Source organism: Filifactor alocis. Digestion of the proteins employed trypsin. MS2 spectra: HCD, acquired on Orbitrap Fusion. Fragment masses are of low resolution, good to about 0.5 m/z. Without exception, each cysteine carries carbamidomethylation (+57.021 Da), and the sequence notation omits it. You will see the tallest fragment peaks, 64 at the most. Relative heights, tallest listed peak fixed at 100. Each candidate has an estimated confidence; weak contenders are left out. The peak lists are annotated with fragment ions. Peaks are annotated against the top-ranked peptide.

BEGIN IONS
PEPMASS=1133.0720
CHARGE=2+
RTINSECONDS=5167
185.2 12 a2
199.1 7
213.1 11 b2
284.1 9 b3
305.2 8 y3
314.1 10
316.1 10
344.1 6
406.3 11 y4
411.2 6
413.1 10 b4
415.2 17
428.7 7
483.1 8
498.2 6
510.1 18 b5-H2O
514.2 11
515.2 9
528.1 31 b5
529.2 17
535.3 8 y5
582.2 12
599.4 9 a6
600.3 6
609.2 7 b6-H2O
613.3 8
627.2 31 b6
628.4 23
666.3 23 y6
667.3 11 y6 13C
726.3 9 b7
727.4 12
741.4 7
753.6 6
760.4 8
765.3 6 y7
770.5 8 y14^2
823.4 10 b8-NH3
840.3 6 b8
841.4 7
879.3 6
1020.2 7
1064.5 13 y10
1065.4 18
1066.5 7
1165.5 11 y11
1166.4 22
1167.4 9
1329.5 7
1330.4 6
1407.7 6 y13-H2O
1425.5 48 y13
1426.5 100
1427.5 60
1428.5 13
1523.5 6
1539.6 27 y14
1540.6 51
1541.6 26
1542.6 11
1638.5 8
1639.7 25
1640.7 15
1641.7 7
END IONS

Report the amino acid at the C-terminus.
K (lysine).

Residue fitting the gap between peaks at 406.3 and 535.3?
Observed difference: 129.0. Matching residue: glutamate (E). Residue mass: 129.0.

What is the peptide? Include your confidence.
1. VLAEDVVNPYTGELVMETGTK (99%)

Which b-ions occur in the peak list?
b2, b3, b4, b5, b6, b7 and b8.

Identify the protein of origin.
DNA-directed RNA polymerase subunit beta (rpoB, E8RK56), residues 296 to 316.

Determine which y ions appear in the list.
y3, y4, y5, y6, y7, y10, y11, y13 and y14.

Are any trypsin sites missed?
There are none.